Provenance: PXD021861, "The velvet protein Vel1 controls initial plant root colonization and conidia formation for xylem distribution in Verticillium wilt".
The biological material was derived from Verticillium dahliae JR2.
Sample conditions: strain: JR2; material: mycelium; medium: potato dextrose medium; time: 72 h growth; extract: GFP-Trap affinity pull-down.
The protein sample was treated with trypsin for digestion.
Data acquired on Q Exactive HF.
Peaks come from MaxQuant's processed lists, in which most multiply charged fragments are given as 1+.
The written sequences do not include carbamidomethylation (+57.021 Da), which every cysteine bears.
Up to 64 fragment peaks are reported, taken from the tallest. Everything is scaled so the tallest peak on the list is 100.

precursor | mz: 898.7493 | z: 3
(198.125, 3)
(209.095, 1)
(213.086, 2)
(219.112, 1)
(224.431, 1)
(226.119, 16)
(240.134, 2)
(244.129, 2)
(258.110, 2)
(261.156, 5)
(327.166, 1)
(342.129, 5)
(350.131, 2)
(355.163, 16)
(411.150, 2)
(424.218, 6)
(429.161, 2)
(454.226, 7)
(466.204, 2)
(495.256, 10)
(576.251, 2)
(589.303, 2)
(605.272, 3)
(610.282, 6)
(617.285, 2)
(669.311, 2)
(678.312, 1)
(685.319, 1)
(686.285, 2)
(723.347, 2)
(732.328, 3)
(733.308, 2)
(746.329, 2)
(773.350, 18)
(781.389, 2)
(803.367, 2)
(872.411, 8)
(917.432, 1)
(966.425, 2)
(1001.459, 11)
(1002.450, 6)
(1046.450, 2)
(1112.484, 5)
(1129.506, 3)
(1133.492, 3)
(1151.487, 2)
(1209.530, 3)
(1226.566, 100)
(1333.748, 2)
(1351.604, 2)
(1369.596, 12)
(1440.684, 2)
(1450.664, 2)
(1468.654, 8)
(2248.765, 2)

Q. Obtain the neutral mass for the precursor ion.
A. M = (m/z − 1.00728) × 3 = 2693.226 Da.

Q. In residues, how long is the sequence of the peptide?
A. Number of residues: 23.

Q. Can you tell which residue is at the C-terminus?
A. Lysine [K].

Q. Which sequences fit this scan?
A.
* EKFGFNPDESFAVPQEVYDAYNK, 0.99

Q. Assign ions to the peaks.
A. 261.156 = y2 +NK | 424.218 = y3 +Y | 495.256 = y4 +A | 610.282 = y5 +D | 773.350 = y6 +Y | 872.411 = y7 +V | 1001.459 = y8 +E | 1129.506 = y9 +Q | 1226.566 = y10 +P | 723.347 = b6 | 1151.487 = b10 | 576.251 = b10++ | 1369.596 = b12 +FA | 685.319 = b12++ | 1468.654 = b13 +V | 244.129 = y2-NH3 | 1112.484 = y9-NH3 | 1209.530 = y10-NH3 | 605.272 = y10-NH3++ | 240.134 = b2-H2O | 803.367 = b7-NH3 | 917.432 = b8-H2O | 1046.450 = b9-H2O | 1133.492 = b10-H2O | 1351.604 = b12-H2O | 1450.664 = b13-H2O | 1440.684 = a13 | 198.125 = PQ-CO internal | 213.086 = PD internal | 219.112 = FA internal | 226.119 = PQ internal | 258.110 = QE internal | 342.129 = PDE internal | 355.163 = PQE internal | 429.161 = PDES internal | 454.226 = VPQE internal | 466.204 = FGFN internal